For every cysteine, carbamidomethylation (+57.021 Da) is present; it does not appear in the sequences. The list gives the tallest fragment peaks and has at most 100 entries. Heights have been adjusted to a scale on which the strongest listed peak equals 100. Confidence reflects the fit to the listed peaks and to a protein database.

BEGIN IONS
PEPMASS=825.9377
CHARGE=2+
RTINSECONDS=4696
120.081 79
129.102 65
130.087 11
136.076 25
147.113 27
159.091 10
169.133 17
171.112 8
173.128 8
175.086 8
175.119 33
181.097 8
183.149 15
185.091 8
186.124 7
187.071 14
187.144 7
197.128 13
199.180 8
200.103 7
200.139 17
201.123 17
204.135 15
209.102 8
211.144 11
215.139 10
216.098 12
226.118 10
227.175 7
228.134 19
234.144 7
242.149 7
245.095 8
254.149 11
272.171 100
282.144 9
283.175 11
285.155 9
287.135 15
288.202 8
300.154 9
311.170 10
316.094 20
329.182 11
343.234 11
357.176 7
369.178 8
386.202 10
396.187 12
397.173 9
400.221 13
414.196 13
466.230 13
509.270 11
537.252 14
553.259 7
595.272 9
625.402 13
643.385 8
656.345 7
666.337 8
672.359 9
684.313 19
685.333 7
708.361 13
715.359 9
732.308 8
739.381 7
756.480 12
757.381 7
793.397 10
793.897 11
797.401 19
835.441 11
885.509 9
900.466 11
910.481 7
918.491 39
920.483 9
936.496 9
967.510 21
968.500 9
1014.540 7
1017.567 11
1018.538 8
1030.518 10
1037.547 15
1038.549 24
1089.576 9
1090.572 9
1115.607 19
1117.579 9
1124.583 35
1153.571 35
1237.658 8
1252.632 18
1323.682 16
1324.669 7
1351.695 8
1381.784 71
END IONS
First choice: EGINLSTTAEFEIVK (probable)
Chemical formula: C73H119N17O26; Cleavages seen: 8 of 14; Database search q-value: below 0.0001; Order not fixed by the main ion series: E1-G2, A9-V14
Marked peaks: 147.113 y1; 835.441 y7; 936.496 y8; 1037.547 y9; 1124.583 y10; 1237.658 y11; 1351.695 y12; 187.071 b2; 300.154 b3; 414.196 b4; 715.359 b7; 129.102 y1-H2O; 130.087 y1-NH3; 918.491 y8-H2O; 282.144 b3-H2O; 396.187 b4-H2O; 397.173 b4-NH3; 509.270 b5-H2O; 386.202 a4; 285.155 internal GIN; 120.081 immonium F

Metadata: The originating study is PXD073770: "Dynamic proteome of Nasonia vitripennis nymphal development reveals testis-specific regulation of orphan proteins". The biological material was derived from Nasonia vitripennis. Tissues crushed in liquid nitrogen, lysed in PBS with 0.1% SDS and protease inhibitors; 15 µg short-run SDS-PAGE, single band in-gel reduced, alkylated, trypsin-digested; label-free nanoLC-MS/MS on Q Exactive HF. Enzymatic digestion was performed using trypsin. The data come from Q Exactive HF.